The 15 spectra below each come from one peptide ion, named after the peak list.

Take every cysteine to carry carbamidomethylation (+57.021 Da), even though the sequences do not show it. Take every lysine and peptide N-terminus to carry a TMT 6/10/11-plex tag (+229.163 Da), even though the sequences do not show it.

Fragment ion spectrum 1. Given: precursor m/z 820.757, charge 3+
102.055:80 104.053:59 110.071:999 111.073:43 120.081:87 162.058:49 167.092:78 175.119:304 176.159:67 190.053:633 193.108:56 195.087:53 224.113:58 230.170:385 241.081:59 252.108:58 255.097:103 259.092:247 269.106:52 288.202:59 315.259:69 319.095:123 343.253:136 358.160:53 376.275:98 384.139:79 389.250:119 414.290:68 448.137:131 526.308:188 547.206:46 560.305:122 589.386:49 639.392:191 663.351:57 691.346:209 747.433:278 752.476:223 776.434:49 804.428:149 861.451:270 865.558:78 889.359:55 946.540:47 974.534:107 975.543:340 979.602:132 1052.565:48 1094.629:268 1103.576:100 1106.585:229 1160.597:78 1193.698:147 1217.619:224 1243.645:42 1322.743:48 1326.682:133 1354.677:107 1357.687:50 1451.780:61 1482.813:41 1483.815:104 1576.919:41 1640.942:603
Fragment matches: 102.055 [Imm-E], 104.053 [Imm-M], 110.071 [Imm-H], 111.073 [Imm-H M+1], 167.092 [internal-GH-CO], 175.119 [y1+], 195.087 [internal-GH], 230.170 [tag ion], 252.108 [internal-GGH], 269.106 [internal-HM], 288.202 [y2+], 315.259 [a1+], 343.253 [b1+], 389.250 [y3+], 560.305 [b3+], 663.351 [a4+], 691.346 [b4+], 747.433 [y7+], 776.434 [a5+], 804.428 [b5+], 861.451 [b6+], 946.540 [a7+], 974.534 [b7+], 975.543 [y9+], 1103.576 [b8+], 1106.585 [y10+], 1160.597 [b9+], 1217.619 [b10+], 1243.645 [y11+], 1326.682 [a11+], 1354.677 [b11+], 1357.687 [y13+]
Rank 1: IGCMIGLEGGHMIDSSLATLR (almost certain)
PTMs: only the fixed ones
Molecular formula: C101[13C]4H179N28[15N]O32S3

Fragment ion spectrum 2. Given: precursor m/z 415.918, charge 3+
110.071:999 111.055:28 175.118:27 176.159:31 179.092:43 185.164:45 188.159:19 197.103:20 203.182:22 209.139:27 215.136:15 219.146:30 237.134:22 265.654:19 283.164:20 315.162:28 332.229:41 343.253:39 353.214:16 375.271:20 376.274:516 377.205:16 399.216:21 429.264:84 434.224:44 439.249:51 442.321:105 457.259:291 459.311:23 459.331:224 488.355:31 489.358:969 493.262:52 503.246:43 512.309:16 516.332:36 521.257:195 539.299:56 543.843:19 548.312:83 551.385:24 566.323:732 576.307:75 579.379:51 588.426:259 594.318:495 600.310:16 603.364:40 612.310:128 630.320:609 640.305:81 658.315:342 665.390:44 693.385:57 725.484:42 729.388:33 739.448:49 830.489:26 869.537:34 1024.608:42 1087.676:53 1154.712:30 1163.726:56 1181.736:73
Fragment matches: 110.071 [Imm-H], 209.139 [internal-HV-CO], 237.134 [internal-HV], 376.274 [y1+], 377.205 [b1+], 434.224 [b2+], 457.259 [b3-CH4SO+], 489.358 [y2+], 493.262 [a3+], 503.246 [b3-H2O+], 521.257 [b3+], 588.426 [y3+], 594.318 [b4-CH4SO+], 630.320 [a4+], 640.305 [b4-H2O+], 658.315 [b4+], 693.385 [b5-CH4SO+], 725.484 [y4+], 869.537 [y6+]
Rank 1: M[+15.9949]GSHVLK (almost certain)
PTMs: oxidation on M1
Molecular formula: C49[13C]8H98N12[15N]2O14S

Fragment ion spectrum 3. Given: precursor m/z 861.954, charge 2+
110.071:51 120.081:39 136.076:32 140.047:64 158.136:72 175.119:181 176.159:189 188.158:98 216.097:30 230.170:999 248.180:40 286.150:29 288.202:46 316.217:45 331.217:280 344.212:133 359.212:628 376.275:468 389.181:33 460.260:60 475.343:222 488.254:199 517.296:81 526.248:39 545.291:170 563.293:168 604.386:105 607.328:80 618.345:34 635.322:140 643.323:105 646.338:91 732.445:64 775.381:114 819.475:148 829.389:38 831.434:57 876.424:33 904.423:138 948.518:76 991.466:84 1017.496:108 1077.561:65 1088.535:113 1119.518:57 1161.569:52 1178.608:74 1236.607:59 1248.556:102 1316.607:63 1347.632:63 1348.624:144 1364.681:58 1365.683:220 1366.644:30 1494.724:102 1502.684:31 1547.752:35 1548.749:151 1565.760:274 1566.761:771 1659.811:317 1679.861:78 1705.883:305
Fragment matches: 230.170 [tag ion], 331.217 [a1+], 359.212 [b1+], 376.275 [y1+], 475.343 [y2+], 517.296 [a2+], 545.291 [b2+], 604.386 [y3+], 618.345 [a3+], 646.338 [b3+], 732.445 [y4+], 775.381 [b4+], 819.475 [y5+], 876.424 [a5+], 904.423 [b5+], 948.518 [y6+], 1077.561 [y7+], 1119.518 [b7+], 1178.608 [y8+], 1248.556 [b8+], 1347.632 [b9+], 1364.681 [y9+]
Rank 1: EWTEESQEVK (almost certain)
PTMs: only the fixed ones
Molecular formula: C70[13C]8H121N15[15N]2O26

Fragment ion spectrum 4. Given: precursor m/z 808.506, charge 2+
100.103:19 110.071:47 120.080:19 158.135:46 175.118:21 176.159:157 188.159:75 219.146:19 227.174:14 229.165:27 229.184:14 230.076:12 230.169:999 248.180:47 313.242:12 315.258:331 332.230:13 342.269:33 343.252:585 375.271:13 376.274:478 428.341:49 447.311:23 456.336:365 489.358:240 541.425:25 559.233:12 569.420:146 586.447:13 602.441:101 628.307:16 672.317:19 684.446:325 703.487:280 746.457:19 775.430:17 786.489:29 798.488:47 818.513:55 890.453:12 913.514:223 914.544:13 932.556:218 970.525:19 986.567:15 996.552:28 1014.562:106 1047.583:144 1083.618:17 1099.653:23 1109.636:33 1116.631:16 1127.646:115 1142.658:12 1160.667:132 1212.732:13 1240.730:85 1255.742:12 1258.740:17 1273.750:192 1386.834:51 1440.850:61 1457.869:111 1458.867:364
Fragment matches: 227.174 [internal-LL], 230.076 [internal-DN], 230.169 [tag ion], 315.258 [a1+], 343.252 [b1+], 376.274 [y1+], 428.341 [a2+], 456.336 [b2+], 489.358 [y2+], 541.425 [a3+], 569.420 [b3+], 602.441 [y3+], 684.446 [b4+], 703.487 [y4+], 798.488 [b5+], 818.513 [y5+], 913.514 [b6+], 914.544 [y6-H2O+], 932.556 [y6+], 986.567 [a7+], 996.552 [b7-H2O+], 1014.562 [b7+], 1047.583 [y7+], 1099.653 [a8+], 1109.636 [b8-H2O+], 1127.646 [b8+], 1142.658 [y8-H2O+], 1160.667 [y8+], 1212.732 [a9+], 1240.730 [b9+], 1255.742 [y9-H2O+], 1273.750 [y9+]
Rank 1: ILLDNDTLLK (almost certain)
PTMs: only the fixed ones
Molecular formula: C68[13C]8H132N14[15N]2O21

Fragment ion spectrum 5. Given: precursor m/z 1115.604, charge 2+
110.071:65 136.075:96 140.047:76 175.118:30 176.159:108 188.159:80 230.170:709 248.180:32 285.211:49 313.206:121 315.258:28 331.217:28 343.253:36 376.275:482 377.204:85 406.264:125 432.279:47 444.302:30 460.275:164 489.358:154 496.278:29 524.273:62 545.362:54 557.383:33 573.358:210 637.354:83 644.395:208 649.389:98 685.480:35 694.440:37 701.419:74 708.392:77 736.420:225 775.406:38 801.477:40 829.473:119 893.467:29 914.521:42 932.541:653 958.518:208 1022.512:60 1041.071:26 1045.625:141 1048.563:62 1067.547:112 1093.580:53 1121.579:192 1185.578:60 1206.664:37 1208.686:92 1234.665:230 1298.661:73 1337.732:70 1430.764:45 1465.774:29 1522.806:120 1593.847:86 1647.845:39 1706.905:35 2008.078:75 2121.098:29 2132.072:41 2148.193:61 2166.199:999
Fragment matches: 136.075 [Imm-Y], 230.170 [tag ion], 376.275 [y1+], 377.204 [b1+], 460.275 [b2-CH4SO+], 489.358 [y2+], 496.278 [a2+], 524.273 [b2+], 573.358 [b3-CH4SO+], 637.354 [b3+], 644.395 [b4-CH4SO+], 649.389 [y3+], 701.419 [b5-CH4SO+], 708.392 [b4+], 736.420 [y4+], 829.473 [b6-CH4SO+], 893.467 [b6+], 914.521 [y6-H2O+], 932.541 [y6+], 958.518 [b7-CH4SO+], 1022.512 [b7+], 1045.625 [y7+], 1121.579 [b8-CH4SO+], 1185.578 [b8+], 1208.686 [y8+], 1234.665 [b9-CH4SO+], 1298.661 [b9+], 1337.732 [y9+], 1522.806 [y11+], 1593.847 [y12+]
Rank 1: M[+15.9949]FLAGQEYLPVSCIK (almost certain)
PTMs: oxidation on M1
Molecular formula: C96[13C]8H166N20[15N]2O27S2

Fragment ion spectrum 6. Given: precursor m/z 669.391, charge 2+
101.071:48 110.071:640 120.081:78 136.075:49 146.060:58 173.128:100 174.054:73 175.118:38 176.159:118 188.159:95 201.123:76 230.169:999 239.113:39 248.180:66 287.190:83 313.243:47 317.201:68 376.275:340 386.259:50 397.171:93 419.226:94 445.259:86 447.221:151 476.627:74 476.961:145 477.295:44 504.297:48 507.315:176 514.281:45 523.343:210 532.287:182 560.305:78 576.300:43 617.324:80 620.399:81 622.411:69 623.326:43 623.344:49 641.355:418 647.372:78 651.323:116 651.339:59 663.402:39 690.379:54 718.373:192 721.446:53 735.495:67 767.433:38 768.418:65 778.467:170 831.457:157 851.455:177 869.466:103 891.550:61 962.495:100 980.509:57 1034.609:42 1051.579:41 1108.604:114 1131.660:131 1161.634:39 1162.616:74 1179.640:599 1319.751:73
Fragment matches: 230.169 [tag ion], 287.190 [b1+], 376.275 [y1+], 419.226 [a2+], 447.221 [b2+], 507.315 [y2+], 560.305 [b3+], 617.324 [b4+], 620.399 [y3+], 690.379 [a5+], 718.373 [b5+], 721.446 [y4+], 778.467 [y5+], 831.457 [b6+], 891.550 [y6+], 962.495 [b7+], 1051.579 [y7+]
Rank 1: GCLGTIMK (almost certain)
PTMs: only the fixed ones
Molecular formula: C52[13C]8H106N12[15N]2O15S2

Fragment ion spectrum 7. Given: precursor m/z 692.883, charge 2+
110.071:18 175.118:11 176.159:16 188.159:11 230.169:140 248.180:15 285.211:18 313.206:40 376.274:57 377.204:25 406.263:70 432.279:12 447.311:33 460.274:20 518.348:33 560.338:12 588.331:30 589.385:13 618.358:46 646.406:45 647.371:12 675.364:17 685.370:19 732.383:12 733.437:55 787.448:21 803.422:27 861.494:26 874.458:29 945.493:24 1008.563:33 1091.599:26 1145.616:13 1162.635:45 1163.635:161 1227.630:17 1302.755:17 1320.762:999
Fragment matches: 230.169 [tag ion], 376.274 [y1+], 377.204 [b1+], 447.311 [y2+], 460.274 [b2-CH4SO+], 518.348 [y3+], 588.331 [b3-CH4SO+], 589.385 [y4+], 646.406 [y5+], 675.364 [b4-CH4SO+], 732.383 [b5-CH4SO+], 733.437 [y6+], 803.422 [b6-CH4SO+], 861.494 [y7+], 874.458 [b7-CH4SO+], 945.493 [b8-CH4SO+], 1008.563 [y8+]
Rank 1: M[+15.9949]FQSGAAAK (highly likely)
PTMs: oxidation on M1
Molecular formula: C55[13C]8H103N13[15N]2O17S

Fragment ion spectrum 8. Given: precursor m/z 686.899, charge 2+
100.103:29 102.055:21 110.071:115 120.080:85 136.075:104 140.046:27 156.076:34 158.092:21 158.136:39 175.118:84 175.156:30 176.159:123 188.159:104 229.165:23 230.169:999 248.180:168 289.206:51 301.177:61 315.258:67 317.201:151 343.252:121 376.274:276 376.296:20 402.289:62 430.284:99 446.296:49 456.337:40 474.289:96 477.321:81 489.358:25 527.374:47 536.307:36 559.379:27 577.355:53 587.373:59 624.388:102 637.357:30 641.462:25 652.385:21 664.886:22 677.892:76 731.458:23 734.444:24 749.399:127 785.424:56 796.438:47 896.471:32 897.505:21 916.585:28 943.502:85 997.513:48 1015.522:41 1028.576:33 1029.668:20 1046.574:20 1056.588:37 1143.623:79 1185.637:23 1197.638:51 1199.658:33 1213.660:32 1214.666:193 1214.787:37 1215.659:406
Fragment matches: 120.080 [Imm-F], 230.169 [tag ion], 289.206 [a1+], 317.201 [b1+], 376.274 [y1+], 402.289 [a2+], 430.284 [b2+], 477.321 [y2+], 577.355 [b3+], 624.388 [y3+], 677.892 [prec-H2O++], 749.399 [b5+], 796.438 [y5+], 896.471 [b6+], 943.502 [y6+], 997.513 [b7+], 1056.588 [y7+]
Rank 1: SIFGDFTK (almost certain)
PTMs: only the fixed ones
Molecular formula: C59[13C]8H103N11[15N]2O17

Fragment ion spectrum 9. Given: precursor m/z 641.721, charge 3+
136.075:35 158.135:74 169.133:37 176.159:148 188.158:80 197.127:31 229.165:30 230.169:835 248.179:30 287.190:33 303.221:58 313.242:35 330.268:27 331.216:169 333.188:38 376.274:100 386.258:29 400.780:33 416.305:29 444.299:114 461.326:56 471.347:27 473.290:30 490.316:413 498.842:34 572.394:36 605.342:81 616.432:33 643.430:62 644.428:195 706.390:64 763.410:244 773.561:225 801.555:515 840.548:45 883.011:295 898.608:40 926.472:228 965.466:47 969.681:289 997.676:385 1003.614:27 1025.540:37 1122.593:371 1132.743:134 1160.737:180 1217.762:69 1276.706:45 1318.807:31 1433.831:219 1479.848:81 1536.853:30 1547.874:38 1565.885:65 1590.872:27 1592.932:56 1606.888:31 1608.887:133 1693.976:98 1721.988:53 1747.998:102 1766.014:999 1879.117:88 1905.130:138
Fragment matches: 136.075 [Imm-Y], 169.133 [internal-PV-CO], 197.127 [internal-PV], 230.169 [tag ion], 303.221 [a1+], 331.216 [b1+], 376.274 [y1+], 416.305 [a2+], 444.299 [b2+], 471.347 [internal-LK], 473.290 [y2-NH3+], 490.316 [y2+], 605.342 [y3+], 706.390 [y4+], 763.410 [y5+], 773.561 [a3+], 801.555 [b3+], 898.608 [b4+], 926.472 [y6+], 969.681 [a5+], 997.676 [b5+], 1025.540 [y7+], 1122.593 [y8+], 1132.743 [a6+], 1160.737 [b6+], 1217.762 [b7+], 1318.807 [b8+], 1433.831 [b9+], 1479.848 [y9+], 1547.874 [b10+], 1592.932 [y10+]
Rank 1: TLKPVYGTDNK (almost certain)
PTMs: only the fixed ones
Molecular formula: C79[13C]12H150N17[15N]3O24

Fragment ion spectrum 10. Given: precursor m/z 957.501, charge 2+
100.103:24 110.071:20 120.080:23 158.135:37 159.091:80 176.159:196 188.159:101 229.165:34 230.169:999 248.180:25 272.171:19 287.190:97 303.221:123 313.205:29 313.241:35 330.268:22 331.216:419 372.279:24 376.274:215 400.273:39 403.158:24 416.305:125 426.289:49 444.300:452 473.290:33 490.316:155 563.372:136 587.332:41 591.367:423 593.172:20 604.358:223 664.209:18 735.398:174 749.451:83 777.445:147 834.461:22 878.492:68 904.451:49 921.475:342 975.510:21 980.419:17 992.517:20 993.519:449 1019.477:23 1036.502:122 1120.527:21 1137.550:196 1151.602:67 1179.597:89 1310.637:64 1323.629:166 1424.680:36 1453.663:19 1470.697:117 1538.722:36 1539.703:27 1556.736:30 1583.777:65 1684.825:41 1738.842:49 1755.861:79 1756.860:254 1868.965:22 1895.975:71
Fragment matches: 120.080 [Imm-F], 159.091 [Imm-W], 230.169 [tag ion], 303.221 [a1+], 331.216 [b1+], 376.274 [y1+], 403.158 [internal-WTD], 416.305 [a2+], 426.289 [b2-H2O+], 444.300 [b2+], 473.290 [y2-NH3+], 490.316 [y2+], 563.372 [a3+], 587.332 [y3-NH3+], 591.367 [b3+], 604.358 [y3+], 735.398 [y4+], 749.451 [a4+], 777.445 [b4+], 878.492 [b5+], 904.451 [y5-NH3+], 921.475 [y5+], 975.510 [b6-H2O+], 993.519 [b6+], 1019.477 [y6-NH3+], 1036.502 [y6+], 1120.527 [y7-NH3+], 1137.550 [y7+], 1151.602 [a7+], 1179.597 [b7+], 1310.637 [b8+], 1323.629 [y8+], 1424.680 [b9+], 1453.663 [y9-NH3+], 1470.697 [y9+], 1538.722 [b10+], 1583.777 [y10+]
Rank 1: TLFWTDWMNNK (almost certain)
PTMs: only the fixed ones
Molecular formula: C84[13C]8H134N18[15N]2O22S

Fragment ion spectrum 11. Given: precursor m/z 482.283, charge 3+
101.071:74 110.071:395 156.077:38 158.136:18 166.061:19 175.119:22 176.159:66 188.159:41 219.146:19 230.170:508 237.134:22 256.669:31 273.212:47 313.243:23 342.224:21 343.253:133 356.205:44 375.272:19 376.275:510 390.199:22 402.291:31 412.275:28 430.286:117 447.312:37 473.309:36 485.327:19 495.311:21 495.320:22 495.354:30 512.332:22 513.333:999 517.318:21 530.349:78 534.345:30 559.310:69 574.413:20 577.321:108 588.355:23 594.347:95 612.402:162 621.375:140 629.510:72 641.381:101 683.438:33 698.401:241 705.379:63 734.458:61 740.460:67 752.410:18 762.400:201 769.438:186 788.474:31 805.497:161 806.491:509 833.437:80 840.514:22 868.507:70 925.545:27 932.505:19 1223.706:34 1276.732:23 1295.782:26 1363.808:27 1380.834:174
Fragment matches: 101.071 [Imm-Q], 110.071 [Imm-H], 230.170 [tag ion], 237.134 [internal-VH], 342.224 [y4++], 343.253 [b1+], 376.275 [y1+], 402.291 [a2+], 412.275 [b2-H2O+], 430.286 [b2+], 495.320 [y2-H2O+], 513.333 [y2+], 559.310 [b3-H2O+], 577.321 [b3+], 612.402 [y3+], 641.381 [b4-CH4SO+], 683.438 [y4+], 698.401 [b5-CH4SO+], 705.379 [b4+], 740.460 [y5+], 762.400 [b5+], 769.438 [b6-CH4SO+], 833.437 [b6+], 868.507 [b7-CH4SO+], 932.505 [b7+]
Rank 1: LSM[+15.9949]QGAVHK (almost certain)
PTMs: oxidation on M3
Molecular formula: C57[13C]8H111N15[15N]2O17S

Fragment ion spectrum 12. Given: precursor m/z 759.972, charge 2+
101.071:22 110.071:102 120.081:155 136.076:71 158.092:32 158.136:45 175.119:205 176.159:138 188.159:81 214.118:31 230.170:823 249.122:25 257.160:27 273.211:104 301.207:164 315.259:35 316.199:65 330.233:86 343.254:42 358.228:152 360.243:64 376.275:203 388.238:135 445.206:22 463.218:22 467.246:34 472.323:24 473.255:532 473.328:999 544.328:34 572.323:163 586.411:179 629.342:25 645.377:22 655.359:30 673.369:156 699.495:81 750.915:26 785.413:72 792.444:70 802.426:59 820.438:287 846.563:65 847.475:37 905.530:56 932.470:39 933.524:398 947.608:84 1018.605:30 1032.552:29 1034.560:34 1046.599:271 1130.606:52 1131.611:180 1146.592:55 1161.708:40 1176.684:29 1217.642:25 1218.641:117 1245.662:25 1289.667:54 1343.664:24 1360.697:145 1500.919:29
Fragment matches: 101.071 [Imm-Q], 120.081 [Imm-F], 230.170 [tag ion], 249.122 [internal-TF], 330.233 [a1+], 358.228 [b1+], 376.275 [y1+], 463.218 [internal-DVTF], 473.255 [b2+], 473.328 [y2+], 544.328 [a3+], 572.323 [b3+], 586.411 [y3+], 645.377 [a4+], 655.359 [b4-H2O+], 673.369 [b4+], 699.495 [y4+], 792.444 [a5+], 802.426 [b5-H2O+], 820.438 [b5+], 846.563 [y5+], 905.530 [a6+], 933.524 [b6+], 947.608 [y6+], 1018.605 [a7+], 1046.599 [b7+], 1161.708 [y8+]
Rank 1: QDVTFLLPK (almost certain)
PTMs: only the fixed ones
Molecular formula: C66[13C]8H121N13[15N]2O18

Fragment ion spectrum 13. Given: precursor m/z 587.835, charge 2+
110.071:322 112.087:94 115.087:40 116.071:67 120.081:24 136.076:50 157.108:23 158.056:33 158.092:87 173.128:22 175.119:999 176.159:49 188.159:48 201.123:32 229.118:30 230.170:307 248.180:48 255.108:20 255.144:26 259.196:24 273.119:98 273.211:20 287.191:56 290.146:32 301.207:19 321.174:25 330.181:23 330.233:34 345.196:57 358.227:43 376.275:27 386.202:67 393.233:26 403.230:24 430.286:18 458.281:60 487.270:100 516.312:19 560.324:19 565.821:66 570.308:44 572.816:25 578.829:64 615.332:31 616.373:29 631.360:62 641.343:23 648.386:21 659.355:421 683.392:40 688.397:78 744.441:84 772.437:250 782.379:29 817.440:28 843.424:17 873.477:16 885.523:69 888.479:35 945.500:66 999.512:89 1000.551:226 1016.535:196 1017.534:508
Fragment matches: 112.087 [Imm-R-NH3], 157.108 [y1-H2O+], 158.092 [y1-NH3+], 175.119 [y1+], 201.123 [internal-LD-CO], 229.118 [internal-LD], 230.170 [tag ion], 259.196 [a1+], 273.119 [y2-NH3+], 287.191 [b1+], 290.146 [y2+], 330.233 [a2+], 358.227 [b2+], 386.202 [y3-NH3+], 403.230 [y3+], 487.270 [b3+], 516.312 [y4+], 570.308 [b4-H2O+], 578.829 [prec-H2O++], 631.360 [a5+], 641.343 [b5-H2O+], 659.355 [b5+], 688.397 [y6+], 744.441 [a6+], 772.437 [b6+], 817.440 [y7+], 885.523 [b7+], 888.479 [y8+], 1000.551 [b8+]
Rank 1: GAETAILDR (almost certain)
PTMs: only the fixed ones
Molecular formula: C47[13C]4H88N13[15N]O17

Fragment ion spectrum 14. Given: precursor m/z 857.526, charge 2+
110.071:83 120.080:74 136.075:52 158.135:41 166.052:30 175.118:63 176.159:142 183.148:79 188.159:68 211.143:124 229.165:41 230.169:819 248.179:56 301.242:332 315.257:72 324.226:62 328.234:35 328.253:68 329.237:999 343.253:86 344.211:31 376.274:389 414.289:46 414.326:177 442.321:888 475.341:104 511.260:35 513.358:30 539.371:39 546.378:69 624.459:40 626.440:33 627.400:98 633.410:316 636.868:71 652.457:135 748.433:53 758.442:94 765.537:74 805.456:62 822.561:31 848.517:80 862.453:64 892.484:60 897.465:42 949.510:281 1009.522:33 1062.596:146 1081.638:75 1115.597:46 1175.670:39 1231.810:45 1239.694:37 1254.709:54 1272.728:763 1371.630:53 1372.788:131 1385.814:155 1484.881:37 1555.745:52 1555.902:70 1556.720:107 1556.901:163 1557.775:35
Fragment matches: 183.148 [internal-IP-CO], 211.143 [internal-IP], 230.169 [tag ion], 301.242 [a1+], 324.226 [internal-IPL], 329.237 [b1+], 376.274 [y1+], 414.326 [a2+], 442.321 [b2+], 475.341 [y2+], 539.371 [b3+], 546.378 [y3+], 624.459 [a4+], 633.410 [y4+], 636.868 [y11++], 652.457 [b4+], 748.433 [y5+], 765.537 [b5+], 805.456 [y6+], 822.561 [b6+], 848.517 [prec-H2O++], 892.484 [y7+], 949.510 [y8+], 1062.596 [y9+], 1081.638 [b9+], 1175.670 [y10+], 1254.709 [y11-H2O+], 1272.728 [y11+], 1385.814 [y12+]
Rank 1: VIPLLGSGDSAVK (almost certain)
PTMs: only the fixed ones
Molecular formula: C72[13C]8H138N16[15N]2O22

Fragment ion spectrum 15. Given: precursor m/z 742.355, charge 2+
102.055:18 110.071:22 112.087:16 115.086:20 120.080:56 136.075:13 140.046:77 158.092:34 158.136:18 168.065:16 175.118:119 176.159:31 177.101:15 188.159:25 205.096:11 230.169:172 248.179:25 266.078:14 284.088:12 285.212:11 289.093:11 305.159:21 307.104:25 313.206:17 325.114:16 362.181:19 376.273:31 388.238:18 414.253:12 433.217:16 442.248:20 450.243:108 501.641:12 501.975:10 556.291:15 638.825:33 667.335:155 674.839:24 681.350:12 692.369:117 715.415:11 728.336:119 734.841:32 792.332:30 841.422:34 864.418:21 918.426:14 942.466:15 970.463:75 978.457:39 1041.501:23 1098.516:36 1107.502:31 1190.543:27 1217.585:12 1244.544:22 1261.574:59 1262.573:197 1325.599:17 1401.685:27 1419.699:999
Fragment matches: 102.055 [Imm-E], 112.087 [Imm-R-NH3], 120.080 [Imm-F], 158.092 [y1-NH3+], 175.118 [y1+], 230.169 [tag ion], 305.159 [y2-NH3+], 362.181 [y3-NH3+], 433.217 [y4-NH3+], 442.248 [b2-CH4SO+], 450.243 [y4+], 556.291 [b3-CH4SO+], 692.369 [y6+], 728.336 [b5-CH4SO+], 792.332 [b5+], 841.422 [b6-CH4SO+], 864.418 [y8+], 970.463 [b7-CH4SO+], 978.457 [y9+], 1041.501 [b8-CH4SO+], 1098.516 [b9-CH4SO+], 1107.502 [y10+]
Rank 1: M[+15.9949]ENGDLEAGFR (almost certain)
PTMs: oxidation on M1
Molecular formula: C59[13C]4H99N16[15N]O22S

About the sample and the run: Source organism: Nematostella vectensis. Peptides were generated by digestion with trypsin. Source instrument: Q Exactive.